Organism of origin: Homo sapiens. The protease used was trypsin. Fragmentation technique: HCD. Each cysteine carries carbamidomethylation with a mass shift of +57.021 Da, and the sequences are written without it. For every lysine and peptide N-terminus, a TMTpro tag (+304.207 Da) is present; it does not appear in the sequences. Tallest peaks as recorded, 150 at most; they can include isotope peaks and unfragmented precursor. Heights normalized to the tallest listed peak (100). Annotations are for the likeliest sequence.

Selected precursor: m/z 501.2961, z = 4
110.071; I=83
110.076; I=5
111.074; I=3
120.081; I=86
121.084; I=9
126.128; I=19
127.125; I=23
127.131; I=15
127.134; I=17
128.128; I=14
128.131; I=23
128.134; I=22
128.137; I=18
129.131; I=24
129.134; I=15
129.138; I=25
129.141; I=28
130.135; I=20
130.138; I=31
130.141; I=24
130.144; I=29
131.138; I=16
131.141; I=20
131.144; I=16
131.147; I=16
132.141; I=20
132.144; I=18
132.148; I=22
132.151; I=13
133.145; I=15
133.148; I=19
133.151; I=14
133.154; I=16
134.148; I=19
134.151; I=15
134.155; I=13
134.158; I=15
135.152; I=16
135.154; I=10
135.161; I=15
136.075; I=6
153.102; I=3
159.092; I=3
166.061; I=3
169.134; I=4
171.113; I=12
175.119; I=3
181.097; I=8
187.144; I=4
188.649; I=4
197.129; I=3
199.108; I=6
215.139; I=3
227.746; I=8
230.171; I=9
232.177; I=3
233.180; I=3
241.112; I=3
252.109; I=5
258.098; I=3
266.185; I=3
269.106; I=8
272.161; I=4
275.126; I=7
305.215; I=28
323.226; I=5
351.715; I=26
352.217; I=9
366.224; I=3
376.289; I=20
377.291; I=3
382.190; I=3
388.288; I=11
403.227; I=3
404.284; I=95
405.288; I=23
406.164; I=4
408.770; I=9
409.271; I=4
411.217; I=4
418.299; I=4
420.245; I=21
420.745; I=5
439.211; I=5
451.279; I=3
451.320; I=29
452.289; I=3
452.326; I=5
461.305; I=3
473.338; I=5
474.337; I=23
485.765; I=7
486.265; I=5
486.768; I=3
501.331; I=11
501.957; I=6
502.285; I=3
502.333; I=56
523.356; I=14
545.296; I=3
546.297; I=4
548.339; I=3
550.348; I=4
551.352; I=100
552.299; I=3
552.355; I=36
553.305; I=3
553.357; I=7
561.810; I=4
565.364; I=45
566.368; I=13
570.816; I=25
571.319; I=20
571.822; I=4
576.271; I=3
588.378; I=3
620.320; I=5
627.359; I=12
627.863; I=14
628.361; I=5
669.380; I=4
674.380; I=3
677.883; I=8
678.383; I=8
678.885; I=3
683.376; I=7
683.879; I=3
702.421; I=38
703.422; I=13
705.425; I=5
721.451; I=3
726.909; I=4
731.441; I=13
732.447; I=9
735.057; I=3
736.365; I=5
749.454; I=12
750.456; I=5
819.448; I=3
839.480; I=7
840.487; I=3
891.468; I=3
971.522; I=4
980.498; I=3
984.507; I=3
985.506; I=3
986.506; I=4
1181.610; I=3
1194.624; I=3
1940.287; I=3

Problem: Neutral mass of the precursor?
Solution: From (m/z − 1.00728) × 4 we get 2001.155 Da.

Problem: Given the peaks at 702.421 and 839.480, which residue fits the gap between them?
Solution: The gap is 137.059, which matches histidine (H), residue mass 137.059.

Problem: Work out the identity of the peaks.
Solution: 451.320 y1 +K, 565.364 y2 +N, 702.421 y3 +H, 351.715 y3++, 839.480 y4 +H, 420.245 y4++, 485.765 y5++ +M, 570.816 y7++ +GI, 627.359 y8++ +L, 677.883 y9++ +T, 404.284 b1 +V, 551.352 b2 +F, 749.454 b4 +PT, 548.339 y2-NH3, 731.441 b4-H2O, 376.289 a1, 523.356 a2, 171.113 int(LG), 181.097 int(PT-H2O), 187.144 int(TL-CO), 197.129 int(TL-H2O), 199.108 int(PT), 215.139 int(TL), 241.112 int(MH-CO), 252.109 int(HN), 269.106 int(MH), 272.161 int(TLG), 275.126 int(HH), 382.190 int(IMH), 406.164 int(MHH), 439.211 int(GIMH), 110.071 H immonium, 120.081 F immonium, 305.215 whole tag, 126.128 reporter ion, 127.125 reporter ion, 127.131 reporter ion, 127.134 reporter ion, 128.128 reporter ion, 128.131 reporter ion, 128.134 reporter ion, 128.137 reporter ion, 129.131 reporter ion, 129.134 reporter ion, 129.138 reporter ion, 129.141 reporter ion, 130.135 reporter ion, 130.138 reporter ion, 130.141 reporter ion, 130.144 reporter ion, 131.138 reporter ion, 131.141 reporter ion, 131.144 reporter ion, 131.147 reporter ion, 132.141 reporter ion, 132.144 reporter ion, 132.148 reporter ion, 132.151 reporter ion, 133.145 reporter ion, 133.148 reporter ion, 133.151 reporter ion, 133.154 reporter ion, 134.148 reporter ion, 134.151 reporter ion, 134.155 reporter ion, 134.158 reporter ion, 135.152 reporter ion, 135.154 reporter ion, 135.161 reporter ion, 111.074 H immonium isotope, 121.084 F immonium isotope, 352.217 y3++ isotope, 377.291 a1 isotope, 405.288 b1 isotope, 420.745 y4++ isotope, 452.326 y1 isotope, 486.265 y5++ isotope, 486.768 y5++ 2nd isotope, 552.355 b2 isotope, 553.357 b2 2nd isotope, 566.368 y2 isotope, 571.319 y7++ isotope, 571.822 y7++ 2nd isotope, 627.863 y8++ isotope, 628.361 y8++ 2nd isotope, 678.383 y9++ isotope, 678.885 y9++ 2nd isotope, 703.422 y3 isotope, 732.447 b4-H2O isotope, 750.456 b4 isotope, 840.487 y4 isotope

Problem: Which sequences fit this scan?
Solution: VFPTLGIMHHNK, secure

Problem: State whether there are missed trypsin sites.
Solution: The peptide contains none.

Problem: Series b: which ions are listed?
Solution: b1, b2 and b4.